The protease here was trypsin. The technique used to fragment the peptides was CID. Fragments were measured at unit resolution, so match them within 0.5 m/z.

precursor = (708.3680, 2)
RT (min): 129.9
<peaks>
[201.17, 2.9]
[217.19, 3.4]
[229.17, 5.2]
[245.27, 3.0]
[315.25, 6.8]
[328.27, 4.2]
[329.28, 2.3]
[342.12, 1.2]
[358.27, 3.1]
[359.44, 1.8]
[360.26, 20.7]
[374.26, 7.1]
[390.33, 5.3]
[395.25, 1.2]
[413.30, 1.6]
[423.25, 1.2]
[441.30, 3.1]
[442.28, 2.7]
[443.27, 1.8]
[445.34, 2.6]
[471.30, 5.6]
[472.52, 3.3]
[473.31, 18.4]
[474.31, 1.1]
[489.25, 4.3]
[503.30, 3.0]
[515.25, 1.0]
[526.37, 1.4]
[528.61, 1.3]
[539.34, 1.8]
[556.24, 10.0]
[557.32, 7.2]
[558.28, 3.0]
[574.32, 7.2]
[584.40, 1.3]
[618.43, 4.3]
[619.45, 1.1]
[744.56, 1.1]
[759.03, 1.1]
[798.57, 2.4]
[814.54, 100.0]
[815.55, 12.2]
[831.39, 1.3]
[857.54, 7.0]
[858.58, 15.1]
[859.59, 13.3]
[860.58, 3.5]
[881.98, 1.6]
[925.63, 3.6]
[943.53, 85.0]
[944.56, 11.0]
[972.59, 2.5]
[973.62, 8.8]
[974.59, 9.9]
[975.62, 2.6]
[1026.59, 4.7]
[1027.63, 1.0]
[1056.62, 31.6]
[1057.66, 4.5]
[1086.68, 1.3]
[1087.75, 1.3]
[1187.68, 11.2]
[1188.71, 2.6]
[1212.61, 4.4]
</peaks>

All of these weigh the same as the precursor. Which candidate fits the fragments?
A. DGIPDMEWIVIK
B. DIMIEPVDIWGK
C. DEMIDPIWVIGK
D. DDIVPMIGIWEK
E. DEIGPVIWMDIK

Select B (DIMIEPVDIWGK).

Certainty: almost certain, 99%
Explained peaks: 201.17 = a2; 229.17 = b2; 360.26 = b3; 390.33 = y3; 445.34 = a4; 473.31 = b4; 474.31 = b4 isotope; 503.30 = y4; 574.32 = a5; 618.43 = y5; 619.45 = y5 isotope; 798.57 = b7; 814.54 = y7; 815.55 = y7 isotope; 925.63 = y8-18; 943.53 = y8; 944.56 = y8 isotope; 1026.59 = b9; 1027.63 = b9 isotope; 1056.62 = y9; 1057.66 = y9 isotope; 1187.68 = y10; 1188.71 = y10 isotope; 1212.61 = b10